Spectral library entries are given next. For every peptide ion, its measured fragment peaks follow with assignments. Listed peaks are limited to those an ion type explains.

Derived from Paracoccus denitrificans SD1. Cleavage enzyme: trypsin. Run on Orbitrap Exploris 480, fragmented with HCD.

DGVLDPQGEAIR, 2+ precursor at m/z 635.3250
101.07 = 175 imm Q
102.06 = 288 imm E
173.06 = 754 b2
175.12 = 1052 y1
186.09 = 160 internal QG
201.12 = 252 internal LD-CO
226.12 = 462 internal PQ
229.12 = 253 internal LD
244.13 = 1621 a3
272.12 = 5098 b3
328.19 = 296 internal VLD
341.14 = 233 internal DPQ
359.24 = 471 y3
377.20 = 217 y7-NH3 2+
385.21 = 399 b4
385.71 = 2593 y7 2+
500.24 = 289 b5
545.30 = 777 y5
673.37 = 356 y6
770.41 = 10000 y7
885.44 = 2847 y8
998.53 = 1899 y9
Match probability: 0.99